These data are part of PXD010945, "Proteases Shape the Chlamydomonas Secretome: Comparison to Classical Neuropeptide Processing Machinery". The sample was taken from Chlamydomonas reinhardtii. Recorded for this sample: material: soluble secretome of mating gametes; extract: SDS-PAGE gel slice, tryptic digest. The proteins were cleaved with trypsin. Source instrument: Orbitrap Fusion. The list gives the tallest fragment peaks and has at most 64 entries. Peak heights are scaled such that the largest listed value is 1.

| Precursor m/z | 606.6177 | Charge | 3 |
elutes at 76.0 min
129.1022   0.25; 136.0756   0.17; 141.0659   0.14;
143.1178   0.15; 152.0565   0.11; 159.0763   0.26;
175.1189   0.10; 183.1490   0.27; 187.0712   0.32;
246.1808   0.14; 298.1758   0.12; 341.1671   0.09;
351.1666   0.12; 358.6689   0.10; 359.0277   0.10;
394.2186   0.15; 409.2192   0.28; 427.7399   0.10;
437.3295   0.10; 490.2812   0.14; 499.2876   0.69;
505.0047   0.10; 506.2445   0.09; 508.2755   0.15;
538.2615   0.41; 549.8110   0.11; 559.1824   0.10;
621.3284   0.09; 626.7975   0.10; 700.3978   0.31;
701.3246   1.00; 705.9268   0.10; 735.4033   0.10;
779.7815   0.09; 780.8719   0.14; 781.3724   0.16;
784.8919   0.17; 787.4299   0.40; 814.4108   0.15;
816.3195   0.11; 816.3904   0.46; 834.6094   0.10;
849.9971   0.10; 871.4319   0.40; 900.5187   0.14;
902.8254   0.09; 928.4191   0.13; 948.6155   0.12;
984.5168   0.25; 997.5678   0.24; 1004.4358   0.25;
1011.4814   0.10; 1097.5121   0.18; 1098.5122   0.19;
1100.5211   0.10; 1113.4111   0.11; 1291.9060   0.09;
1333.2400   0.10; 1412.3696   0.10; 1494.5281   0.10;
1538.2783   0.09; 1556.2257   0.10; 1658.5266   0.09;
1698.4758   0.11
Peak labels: 175.1189 [y1 +R], 409.2192 [y3 +SF], 538.2615 [y4 +E], 701.3246 [y5 +Y], 351.1666 [y5²⁺], 814.4108 [y6 +I], 871.4319 [y7 +G], 984.5168 [y8 +L], 621.3284 [y10²⁺ +KE], 780.8719 [y13²⁺ +GDM[Oxidation]], 816.3904 [y14²⁺ +A], 187.0712 [b2 +GE], 1004.4358 [b10], 559.1824 [b6-H2O], 816.3195 [b8-H2O], 159.0763 [a2], 136.0756 [immonium Y], 781.3724 [y13²⁺+i]
Candidates:
1. GEAGDM[Oxidation]KELGIYESFR, 99%
PTMs: oxidation on M6
Chemical formula: C78H120N20O28S
Monoisotopic mass: 1816.8302 Da
Mass error: +0.6 ppm
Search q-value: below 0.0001
Protein: CCT-beta (CHLRE_09g416750v5, A0A2K3DG23)
Position in protein: 480-495
Observed mass: 1816.831 Da